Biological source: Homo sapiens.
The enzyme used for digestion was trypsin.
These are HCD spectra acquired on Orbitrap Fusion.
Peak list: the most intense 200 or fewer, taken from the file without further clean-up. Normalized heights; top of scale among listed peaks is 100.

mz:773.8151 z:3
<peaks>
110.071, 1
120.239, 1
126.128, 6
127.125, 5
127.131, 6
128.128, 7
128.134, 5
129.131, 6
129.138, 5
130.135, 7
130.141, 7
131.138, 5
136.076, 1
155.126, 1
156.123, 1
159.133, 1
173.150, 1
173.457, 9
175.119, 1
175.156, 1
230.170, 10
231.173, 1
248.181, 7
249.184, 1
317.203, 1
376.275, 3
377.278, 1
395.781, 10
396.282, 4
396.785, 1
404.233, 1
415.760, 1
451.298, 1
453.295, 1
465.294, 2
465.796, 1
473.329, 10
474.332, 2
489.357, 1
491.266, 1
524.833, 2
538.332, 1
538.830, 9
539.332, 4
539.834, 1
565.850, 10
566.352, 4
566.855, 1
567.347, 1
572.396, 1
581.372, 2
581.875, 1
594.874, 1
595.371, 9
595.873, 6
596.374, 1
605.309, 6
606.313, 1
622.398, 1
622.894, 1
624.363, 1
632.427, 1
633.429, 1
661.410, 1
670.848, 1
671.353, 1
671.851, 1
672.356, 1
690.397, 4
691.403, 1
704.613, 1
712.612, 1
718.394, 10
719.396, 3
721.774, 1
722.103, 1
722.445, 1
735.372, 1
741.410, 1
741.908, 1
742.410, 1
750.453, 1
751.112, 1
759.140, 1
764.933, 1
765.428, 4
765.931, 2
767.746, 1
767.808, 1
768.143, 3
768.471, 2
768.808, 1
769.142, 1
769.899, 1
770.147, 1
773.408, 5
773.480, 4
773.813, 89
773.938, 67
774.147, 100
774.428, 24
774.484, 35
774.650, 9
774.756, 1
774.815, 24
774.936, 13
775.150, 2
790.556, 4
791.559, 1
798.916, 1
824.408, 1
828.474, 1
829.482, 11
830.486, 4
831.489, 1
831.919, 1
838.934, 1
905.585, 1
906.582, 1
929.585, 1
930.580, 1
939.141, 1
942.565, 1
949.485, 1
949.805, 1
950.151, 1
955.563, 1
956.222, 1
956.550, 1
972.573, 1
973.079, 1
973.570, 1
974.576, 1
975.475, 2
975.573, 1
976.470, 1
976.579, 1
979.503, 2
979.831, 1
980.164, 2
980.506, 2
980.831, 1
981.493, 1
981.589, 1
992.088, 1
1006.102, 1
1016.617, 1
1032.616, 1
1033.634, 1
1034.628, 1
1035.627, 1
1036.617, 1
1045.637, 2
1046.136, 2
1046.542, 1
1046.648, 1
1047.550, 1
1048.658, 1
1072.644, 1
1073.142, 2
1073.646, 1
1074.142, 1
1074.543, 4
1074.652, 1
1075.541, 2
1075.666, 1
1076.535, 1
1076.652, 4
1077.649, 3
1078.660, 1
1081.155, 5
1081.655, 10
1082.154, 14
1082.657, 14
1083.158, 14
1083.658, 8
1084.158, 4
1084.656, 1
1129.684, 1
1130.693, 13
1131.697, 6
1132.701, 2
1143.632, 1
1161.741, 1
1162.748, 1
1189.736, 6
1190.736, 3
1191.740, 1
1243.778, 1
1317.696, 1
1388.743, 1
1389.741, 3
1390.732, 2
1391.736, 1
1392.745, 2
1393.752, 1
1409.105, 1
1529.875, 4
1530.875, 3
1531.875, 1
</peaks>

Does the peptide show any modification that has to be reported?
Yes; a TMT 6/10/11-plex tag on the N-terminus, a TMT 6/10/11-plex tag on K2, a TMT 6/10/11-plex tag on K11 and a TMT 6/10/11-plex tag on K12.

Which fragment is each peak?
126.128,tag reporter
127.125,tag reporter
127.131,tag reporter
128.128,tag reporter
128.134,tag reporter
129.131,tag reporter
129.138,tag reporter
130.135,tag reporter
130.141,tag reporter
131.138,tag reporter
230.170,tag ion
231.173,tag ion iso1
376.275,y(1)
377.278,y(1) iso1
395.781,y(3)^2+
396.282,y(3)^2+ iso1
396.785,y(3)^2+ iso2
415.760,b(3)^2+
453.295,y(4)^2+
465.294,b(4)^2+
465.796,b(4)^2+ iso1
538.830,b(5)^2+
539.332,b(5)^2+ iso1
539.834,b(5)^2+ iso2
565.850,y(6)^2+
566.352,y(6)^2+ iso1
566.855,y(6)^2+ iso2
595.371,b(6)^2+
595.873,b(6)^2+ iso1
596.374,b(6)^2+ iso2
622.398,y(7)^2+
622.894,y(7)^2+ iso1
767.808,prec-H2O^3+
768.143,prec-NH3^3+
773.813,prec^3+
774.147,prec^3+ iso1
774.484,prec^3+ iso2
774.815,prec^3+ iso3
790.556,y(3)
791.559,y(3) iso1
905.585,y(4)
906.582,y(4) iso1
929.585,b(4)
972.573,b(11)^2+
973.079,b(11)^2+ iso1
1016.617,y(5)-NH3
1033.634,y(5)
1048.658,a(5)
1076.652,b(5)
1077.649,b(5) iso1
1078.660,b(5) iso2
1130.693,y(6)
1131.697,y(6) iso1
1132.701,y(6) iso2
1161.741,a(6)
1162.748,a(6) iso1
1189.736,b(6)
1190.736,b(6) iso1
1191.740,b(6) iso2
1243.778,y(7)
1529.875,b(9)
1530.875,b(9) iso1
1531.875,b(9) iso2

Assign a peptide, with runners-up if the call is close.
(+229.16)-NK(+229.16)EVFIPQDGK(+229.16)K(+229.16)
P(correct): 99%

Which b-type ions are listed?
b3, b4, b5, b6, b9 and b11.

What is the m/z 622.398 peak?
The peak at m/z 622.398 is y(7)^2+: the last 7 residues (IPQDGKK), charge 2+.

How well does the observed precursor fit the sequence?
Taking 773.8117 as the calculated m/z, the error equals +4.4 ppm.

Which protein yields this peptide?
Cysteine--tRNA ligase, cytoplasmic (CARS1, P49589), residues 38 to 49.